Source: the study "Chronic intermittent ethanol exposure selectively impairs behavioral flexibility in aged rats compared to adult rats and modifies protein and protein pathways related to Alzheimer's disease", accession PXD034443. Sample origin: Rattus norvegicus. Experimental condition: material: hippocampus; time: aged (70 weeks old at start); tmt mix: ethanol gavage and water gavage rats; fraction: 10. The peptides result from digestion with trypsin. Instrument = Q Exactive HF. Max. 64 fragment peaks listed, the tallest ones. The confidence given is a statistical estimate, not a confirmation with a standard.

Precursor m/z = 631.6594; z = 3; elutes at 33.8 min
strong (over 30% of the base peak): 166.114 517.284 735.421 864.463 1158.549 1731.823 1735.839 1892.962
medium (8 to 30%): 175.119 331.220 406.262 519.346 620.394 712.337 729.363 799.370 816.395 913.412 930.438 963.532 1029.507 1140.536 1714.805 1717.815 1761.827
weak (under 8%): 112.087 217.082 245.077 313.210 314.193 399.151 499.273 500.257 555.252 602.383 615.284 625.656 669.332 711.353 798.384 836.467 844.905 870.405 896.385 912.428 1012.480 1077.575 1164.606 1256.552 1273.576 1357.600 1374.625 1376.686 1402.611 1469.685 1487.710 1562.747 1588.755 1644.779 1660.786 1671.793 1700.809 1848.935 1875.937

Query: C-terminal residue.
Arginine, i.e. R.

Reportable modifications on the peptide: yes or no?
Yes; a TMTpro tag on the N-terminus.

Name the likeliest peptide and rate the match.
(+304.21)-TLTDEVNSPDADRR - 99%

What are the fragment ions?
immonium R-NH3 (112.09), y2(2+) (166.11), y1 (175.12), TD internal (217.08), DE internal (245.08), y2-H2O (313.21), y2-NH3 (314.19), y2 (331.22), PDAD internal (399.15), b1 (406.26), y4-H2O (499.27), y4-NH3 (500.26), y4 (517.28), b2 (519.35), PDADR internal (555.25), b3-H2O (602.38), y5-NH3 (615.28), b3 (620.39), p-H2O(3+) (625.66), y6-H2O (711.35), y6-NH3 (712.34), y6 (729.36), b4 (735.42), y7-H2O (798.38), y7-NH3 (799.37), y7 (816.40), a5 (836.47), b5 (864.46), y8-H2O (912.43), y8-NH3 (913.41), y8 (930.44), b6 (963.53), y9-NH3 (1012.48), y9 (1029.51), b7 (1077.58), y10-H2O (1140.54), y10 (1158.55), b8 (1164.61), y11-NH3 (1256.55), y11 (1273.58), y12-NH3 (1357.60), y12 (1374.63), b10 (1376.69), y13-H2O (1469.69), y13 (1487.71), b12 (1562.75), p (1892.96)

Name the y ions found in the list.
y1, y2, y4, y6, y7, y8, y9, y10, y11, y12 and y13.

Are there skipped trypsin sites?
1, namely after R13.

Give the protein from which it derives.
SWI/SNF related, matrix associated, actin dependent regulator of chromatin, subfamily c, member 2 (Smarcc2, D4A510), residues 276 to 289 (shared; other genes: 1).